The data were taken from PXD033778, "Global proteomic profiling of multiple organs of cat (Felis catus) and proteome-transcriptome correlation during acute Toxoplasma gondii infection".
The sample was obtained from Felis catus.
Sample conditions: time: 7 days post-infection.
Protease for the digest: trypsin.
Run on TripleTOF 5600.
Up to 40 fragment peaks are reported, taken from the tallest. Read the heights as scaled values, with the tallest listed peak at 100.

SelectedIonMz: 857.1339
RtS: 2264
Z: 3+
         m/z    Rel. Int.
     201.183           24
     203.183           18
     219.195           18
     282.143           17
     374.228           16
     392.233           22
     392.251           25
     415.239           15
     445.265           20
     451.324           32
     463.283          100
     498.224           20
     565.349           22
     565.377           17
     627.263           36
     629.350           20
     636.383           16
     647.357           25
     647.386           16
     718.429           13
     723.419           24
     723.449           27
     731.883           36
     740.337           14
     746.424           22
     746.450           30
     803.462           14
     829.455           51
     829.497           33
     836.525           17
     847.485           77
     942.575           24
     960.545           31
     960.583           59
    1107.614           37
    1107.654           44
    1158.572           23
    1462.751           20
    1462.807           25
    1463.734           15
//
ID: [iTRAQ8plex]-SAPSVTLFPPSSEELSANK[iTRAQ8plex] [99%]
Mods: an iTRAQ 8-plex tag on the N-terminus and an iTRAQ 8-plex tag on K19
Chemical formula: C100[13C]14H185N27[15N]2O37
Calculated mass: 2568.3897 Da
Backbone bonds with an ion: 10 of 18
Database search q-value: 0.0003
Measured neutral mass: 2568.380 Da
Annotated peaks: {"y1 +K[iTRAQ8plex]": 451.324, "y4 +SAN": 723.419, "y5 +L": 836.525, "y11": 1462.751, "y11 2+": 731.883, "b1 +[iTRAQ8plex]-S": 392.251, "b2 +A": 463.283, "b4 +PS": 647.357, "b5 +V": 746.424, "b6 +T": 847.485, "b7 +L": 960.583, "b8 +F": 1107.654, "b2-H2O": 445.265, "b4-H2O": 629.350, "int(PPSSE)": 498.224, "int(PPSSEE)": 627.263}